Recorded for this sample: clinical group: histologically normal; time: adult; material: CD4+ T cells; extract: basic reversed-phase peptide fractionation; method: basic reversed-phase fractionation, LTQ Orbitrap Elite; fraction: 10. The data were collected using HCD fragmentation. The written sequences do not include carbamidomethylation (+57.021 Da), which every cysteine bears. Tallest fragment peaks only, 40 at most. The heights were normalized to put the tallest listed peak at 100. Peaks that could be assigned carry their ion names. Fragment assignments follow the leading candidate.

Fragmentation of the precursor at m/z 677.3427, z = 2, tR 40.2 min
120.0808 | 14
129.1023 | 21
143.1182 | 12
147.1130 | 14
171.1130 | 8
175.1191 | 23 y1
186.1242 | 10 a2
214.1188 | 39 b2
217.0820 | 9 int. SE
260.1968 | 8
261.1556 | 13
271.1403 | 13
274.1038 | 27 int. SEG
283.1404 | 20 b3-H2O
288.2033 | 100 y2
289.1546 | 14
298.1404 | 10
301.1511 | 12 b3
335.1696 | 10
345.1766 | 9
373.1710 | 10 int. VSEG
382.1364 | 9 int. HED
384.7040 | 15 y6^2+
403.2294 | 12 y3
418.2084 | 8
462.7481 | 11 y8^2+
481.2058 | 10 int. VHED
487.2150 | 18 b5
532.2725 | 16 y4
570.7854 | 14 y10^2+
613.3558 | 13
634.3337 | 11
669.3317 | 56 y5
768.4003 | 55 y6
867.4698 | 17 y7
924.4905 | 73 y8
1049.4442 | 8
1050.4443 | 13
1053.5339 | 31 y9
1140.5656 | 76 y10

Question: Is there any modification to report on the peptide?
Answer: Yes; carbamylation on the N-terminus.

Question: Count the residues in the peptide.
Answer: Its length is 12 residues.

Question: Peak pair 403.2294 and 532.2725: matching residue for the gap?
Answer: The distance between the peaks is 129.0431, which fits the residue mass of glutamate (E), 129.0426.

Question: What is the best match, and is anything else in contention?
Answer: [Carbamyl]-AVSEGVVHEDLR
Reliability: very strong
Other contenders: none close